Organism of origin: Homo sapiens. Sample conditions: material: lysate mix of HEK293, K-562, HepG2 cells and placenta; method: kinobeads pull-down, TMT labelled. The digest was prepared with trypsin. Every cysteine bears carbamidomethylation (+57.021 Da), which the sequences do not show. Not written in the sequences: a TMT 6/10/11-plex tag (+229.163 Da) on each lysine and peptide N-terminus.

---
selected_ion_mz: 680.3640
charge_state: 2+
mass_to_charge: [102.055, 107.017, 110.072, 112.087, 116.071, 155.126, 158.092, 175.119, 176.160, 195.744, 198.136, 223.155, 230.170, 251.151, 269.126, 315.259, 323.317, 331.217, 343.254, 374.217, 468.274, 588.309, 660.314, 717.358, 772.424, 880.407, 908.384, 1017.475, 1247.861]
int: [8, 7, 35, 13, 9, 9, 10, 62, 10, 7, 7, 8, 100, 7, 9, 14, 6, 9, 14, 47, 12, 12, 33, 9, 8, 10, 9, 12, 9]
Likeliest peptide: LHYEVDAQR
Match confidence: 0.99
Theoretical neutral mass: 1358.7146 Da; Mass error: -0.8 ppm; Explained intensity: 70%; Backbone bonds with an ion: 6 of 8; Protein: Serine/threonine-protein kinase ULK3 (ULK3, Q6PHR2); Species: Homo sapiens; Cleavage: one end was not made by the enzyme; Order not fixed by the main ion series: V5-D6, A7-Q8
Identified fragments: 175.119 [y1] | 374.217 [y3] | 588.309 [y5] | 717.358 [y6] | 880.407 [y7] | 1017.475 [y8] | 343.254 [b1] | 772.424 [b4] | 158.092 [y1-NH3] | 315.259 [a1] | 102.055 [E immonium] | 110.072 [H immonium] | 112.087 [R-NH3 immonium] | 230.170 [cleaved tag]